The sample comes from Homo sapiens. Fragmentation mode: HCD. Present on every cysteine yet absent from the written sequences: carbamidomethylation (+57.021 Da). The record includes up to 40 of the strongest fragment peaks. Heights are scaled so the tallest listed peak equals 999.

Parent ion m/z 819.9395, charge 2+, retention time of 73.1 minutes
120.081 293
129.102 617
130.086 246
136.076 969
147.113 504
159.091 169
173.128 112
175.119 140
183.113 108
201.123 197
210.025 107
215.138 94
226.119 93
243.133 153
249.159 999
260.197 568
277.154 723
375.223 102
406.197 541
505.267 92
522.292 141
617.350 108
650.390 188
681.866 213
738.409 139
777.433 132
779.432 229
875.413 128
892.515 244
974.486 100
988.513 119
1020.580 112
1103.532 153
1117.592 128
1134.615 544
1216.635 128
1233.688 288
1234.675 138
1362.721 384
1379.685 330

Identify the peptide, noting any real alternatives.
YLEVNQLEKFDIK [99%]

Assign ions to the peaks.
120.081 = imm F | 129.102 = y1-H2O | 130.086 = y1-NH3 | 136.076 = imm Y | 147.113 = y1 | 215.138 = int(LE-CO) | 243.133 = int(LE) | 249.159 = a2 | 260.197 = y2 | 277.154 = b2 | 375.223 = y3 | 406.197 = b3 | 505.267 = b4 | 522.292 = y4 | 617.350 = y10++ | 650.390 = y5 | 681.866 = y11++ | 738.409 = y12++ | 779.432 = y6 | 892.515 = y7 | 1020.580 = y8 | 1117.592 = b9 | 1134.615 = y9 | 1233.688 = y10 | 1362.721 = y11 | 1379.685 = b11

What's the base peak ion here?
m/z 249.159 represents a2, namely the first 2 residues (YL), charge 1+, minus CO.

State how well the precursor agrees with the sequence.
Since the calculated m/z is 819.9405, the error works out to -1.2 ppm.

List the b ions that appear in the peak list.
b2, b3, b4, b9 and b11.

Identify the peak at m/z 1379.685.
It is b11 at m/z 1379.685: the first 11 residues (YLEVNQLEKFD), charge 1+.